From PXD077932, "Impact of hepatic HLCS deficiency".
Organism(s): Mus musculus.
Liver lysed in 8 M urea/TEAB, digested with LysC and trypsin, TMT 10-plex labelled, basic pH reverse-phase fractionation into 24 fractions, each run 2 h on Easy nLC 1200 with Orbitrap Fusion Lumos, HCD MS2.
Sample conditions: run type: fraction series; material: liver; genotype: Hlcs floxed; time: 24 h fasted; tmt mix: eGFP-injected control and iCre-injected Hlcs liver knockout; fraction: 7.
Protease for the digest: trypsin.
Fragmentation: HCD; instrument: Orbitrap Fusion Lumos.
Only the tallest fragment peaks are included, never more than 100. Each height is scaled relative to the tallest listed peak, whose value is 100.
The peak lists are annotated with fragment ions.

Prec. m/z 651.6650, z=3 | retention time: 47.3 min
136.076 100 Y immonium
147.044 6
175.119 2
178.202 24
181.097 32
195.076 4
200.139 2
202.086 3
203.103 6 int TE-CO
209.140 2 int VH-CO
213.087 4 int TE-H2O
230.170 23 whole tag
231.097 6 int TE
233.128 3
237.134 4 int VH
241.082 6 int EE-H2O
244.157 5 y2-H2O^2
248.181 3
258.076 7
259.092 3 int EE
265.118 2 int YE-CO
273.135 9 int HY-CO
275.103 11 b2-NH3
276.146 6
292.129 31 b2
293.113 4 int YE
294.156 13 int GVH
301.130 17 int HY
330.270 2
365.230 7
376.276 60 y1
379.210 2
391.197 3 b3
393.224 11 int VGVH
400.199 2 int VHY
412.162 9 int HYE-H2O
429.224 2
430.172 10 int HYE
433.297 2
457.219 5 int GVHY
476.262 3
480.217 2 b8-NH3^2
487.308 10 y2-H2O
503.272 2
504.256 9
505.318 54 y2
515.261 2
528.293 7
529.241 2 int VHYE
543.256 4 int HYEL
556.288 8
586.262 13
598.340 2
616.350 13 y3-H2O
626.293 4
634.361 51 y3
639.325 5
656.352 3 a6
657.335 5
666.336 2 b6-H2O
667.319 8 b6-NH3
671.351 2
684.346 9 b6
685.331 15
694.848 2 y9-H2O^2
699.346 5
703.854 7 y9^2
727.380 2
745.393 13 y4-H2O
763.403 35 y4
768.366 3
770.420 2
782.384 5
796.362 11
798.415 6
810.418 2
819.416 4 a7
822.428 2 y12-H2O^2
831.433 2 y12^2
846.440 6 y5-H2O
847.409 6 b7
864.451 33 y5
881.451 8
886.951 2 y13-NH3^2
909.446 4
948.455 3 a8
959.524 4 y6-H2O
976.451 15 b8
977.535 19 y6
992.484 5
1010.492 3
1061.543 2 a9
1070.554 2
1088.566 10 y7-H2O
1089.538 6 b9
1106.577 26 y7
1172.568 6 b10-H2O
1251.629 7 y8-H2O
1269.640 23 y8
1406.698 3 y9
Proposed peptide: YQVGVHYELTEEEK(tmt)
Conf.: 0.99
Modified residues: a TMT 6/10/11-plex tag on K14
Calculated monoisotopic mass: 1951.9730 Da
Precursor mass error: +0.1 ppm
Share of listed intensity explained: 75%
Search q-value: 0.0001
From protein: Cytoplasmic dynein 1 heavy chain 1 (Dync1h1, Q9JHU4)
Neutral mass: 1951.973 Da
Order not shown by the fragments: Y1-Q2, G4-V5